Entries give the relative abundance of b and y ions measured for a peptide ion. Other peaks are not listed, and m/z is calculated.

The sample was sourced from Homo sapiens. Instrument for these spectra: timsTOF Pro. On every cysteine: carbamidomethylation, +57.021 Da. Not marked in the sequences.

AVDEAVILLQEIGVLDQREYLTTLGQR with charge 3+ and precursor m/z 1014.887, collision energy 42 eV
286.140	61	b3
486.219	32	b5
585.288	33	b6
698.372	37	b7
796.923	53	y13^2
811.456	100	b8
846.457	66	y14^2
874.968	57	y15^2
924.540	53	b9
1060.061	43	y18^2
1116.603	61	y19^2
1173.145	48	y20^2
1229.687	31	y21^2

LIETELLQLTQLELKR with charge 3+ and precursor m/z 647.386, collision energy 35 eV
356.218	52	b3
416.298	60	y3
444.269	79	y7^2
457.266	57	b4
500.811	51	y8^2
545.341	14	y4
564.840	57	y9^2
586.308	36	b5
621.382	44	y10^2
658.425	38	y5
742.446	100	y12^2
786.483	45	y6
792.970	61	y13^2
857.491	44	y14^2
887.531	88	y7
1000.615	55	y8
1128.674	42	y9
1241.758	5	y10

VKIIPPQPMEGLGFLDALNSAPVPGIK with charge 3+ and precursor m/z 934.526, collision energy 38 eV
414.271	24	y4
454.339	34	b4
610.392	32	y6
652.376	100	b12^2
681.429	24	y7
754.421	48	b14^2
768.461	35	y8
776.503	23	b7
810.963	39	b15^2
868.476	32	b16^2
882.504	29	y9
903.995	50	b17^2
960.537	63	b18^2
1174.620	49	y23^2
1303.744	16	b12
1360.766	11	b13

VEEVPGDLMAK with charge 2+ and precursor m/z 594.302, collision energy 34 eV
349.190	56	y3
358.161	100	b3
462.274	31	y4
726.330	37	b7
839.415	43	b8

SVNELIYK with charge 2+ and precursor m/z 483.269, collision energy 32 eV
301.151	34	b3
310.176	77	y2
423.260	86	y3
430.193	41	b4
536.344	59	y4
656.361	10	b6
665.387	49	y5
779.430	100	y6
878.498	27	y7

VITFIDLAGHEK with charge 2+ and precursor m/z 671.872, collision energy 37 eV
541.273	100	y5
654.357	46	y6
769.384	75	y7
882.468	50	y8
1029.536	63	y9
1130.584	60	y10

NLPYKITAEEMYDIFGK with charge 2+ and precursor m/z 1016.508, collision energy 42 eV
351.203	43	y3
464.287	98	y4
488.250	100	b4
579.314	49	y5
729.429	72	b6
742.377	61	y6
830.477	9	b7
1290.640	41	b11
1303.588	59	y11

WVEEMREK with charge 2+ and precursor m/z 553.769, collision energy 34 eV
276.155	52	y2
563.297	45	y4
675.281	33	b5
692.340	37	y5
821.382	100	y6
831.382	33	b6
920.451	69	y7

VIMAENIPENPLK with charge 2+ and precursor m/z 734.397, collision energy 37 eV
260.197	74	y2
344.200	39	b3
357.250	46	y3
544.280	50	b5
658.323	45	b6
697.388	100	y6
771.407	53	b7
810.472	69	y7
924.515	41	y8
1053.557	44	y9
1124.595	36	y10
1255.635	33	y11